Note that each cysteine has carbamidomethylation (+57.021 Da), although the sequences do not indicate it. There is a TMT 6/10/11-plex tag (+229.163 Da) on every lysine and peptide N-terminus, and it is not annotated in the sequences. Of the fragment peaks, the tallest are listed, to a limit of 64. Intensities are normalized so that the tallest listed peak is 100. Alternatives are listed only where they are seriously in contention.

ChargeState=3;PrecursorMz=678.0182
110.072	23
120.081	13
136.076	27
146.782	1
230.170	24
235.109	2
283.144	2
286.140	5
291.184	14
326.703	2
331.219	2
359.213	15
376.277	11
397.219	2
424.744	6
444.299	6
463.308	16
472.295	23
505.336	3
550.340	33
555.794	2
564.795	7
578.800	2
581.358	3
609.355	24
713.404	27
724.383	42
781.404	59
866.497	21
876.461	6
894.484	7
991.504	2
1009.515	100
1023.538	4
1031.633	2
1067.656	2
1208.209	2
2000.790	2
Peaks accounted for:
376.28 → y1
463.31 → y2
550.34 → y3
713.40 → y4
876.46 → y5
1023.54 → y6
359.21 → b1
472.30 → b2
609.36 → b3
724.38 → b4
781.40 → b5
894.48 → b6
1009.52 → b7
578.80 → b8 2+
991.50 → b7-H2O
331.22 → a1
444.30 → a2
581.36 → a3
866.50 → a6
286.14 → int(DGL)
110.07 → imm. H
120.08 → imm. F
136.08 → imm. Y
230.17 → tag ion
Proposed sequence: EIHDGLDFYYSSK
Probability correct: 0.99
Alternative assignments: n/a
Formula: C88[13C]8H140N18[15N]2O28
Calculated monoisotopic mass: 2031.0355 Da
Error: -1.3 ppm
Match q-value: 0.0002
Protein: 60S ribosomal export protein NMD3 (NMD3, Q96D46)
Taxon: Homo sapiens
Observed mass: 2031.033 Da
Residues the ladder does not order: none

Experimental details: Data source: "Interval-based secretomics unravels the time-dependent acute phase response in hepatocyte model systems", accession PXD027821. The sample is from Homo sapiens. The enzyme used for digestion was trypsin. The spectra were recorded on Q Exactive.